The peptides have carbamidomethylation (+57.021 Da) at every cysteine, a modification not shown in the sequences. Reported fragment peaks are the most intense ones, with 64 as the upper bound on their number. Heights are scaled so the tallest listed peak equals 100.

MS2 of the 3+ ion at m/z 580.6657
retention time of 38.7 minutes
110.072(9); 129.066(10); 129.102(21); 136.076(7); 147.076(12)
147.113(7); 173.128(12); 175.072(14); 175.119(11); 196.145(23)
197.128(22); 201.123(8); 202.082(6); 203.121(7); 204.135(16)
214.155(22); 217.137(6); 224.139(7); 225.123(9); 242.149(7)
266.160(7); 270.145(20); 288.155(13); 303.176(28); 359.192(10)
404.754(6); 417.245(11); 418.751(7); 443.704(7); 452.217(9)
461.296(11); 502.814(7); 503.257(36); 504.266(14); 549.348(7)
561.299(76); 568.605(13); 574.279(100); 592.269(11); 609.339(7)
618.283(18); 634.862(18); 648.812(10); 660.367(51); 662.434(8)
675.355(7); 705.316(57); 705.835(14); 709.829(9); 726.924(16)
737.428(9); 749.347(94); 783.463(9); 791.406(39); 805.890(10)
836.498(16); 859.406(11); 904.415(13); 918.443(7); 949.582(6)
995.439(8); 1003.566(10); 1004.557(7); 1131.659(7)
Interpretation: SSLALHKVIMVGSGGVGK
Posterior probability: 0.99
Monoisotopic mass: 1738.9764 Da; Intensity explained: 38%; Backbone bonds with an ion: 13 of 17; Precursor neutral mass: 1738.975 Da
What each peak is:
561.299 y7
660.367 y8
791.406 y9
129.102 y1-H2O
270.145 b3-H2O
634.862 y13 2+
836.498 b8
204.135 y2
726.924 y15 2+
175.072 b2
288.155 b3
147.076 a2
417.245 y5
359.192 b4
1003.566 y11
110.072 immonium H
783.463 y16 2+
737.428 b7
1131.659 y12
418.751 b8 2+
609.339 b6
147.113 y1
949.582 b9
202.082 internal GSG

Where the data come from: Sample from Homo sapiens. Ions fragmented via HCD.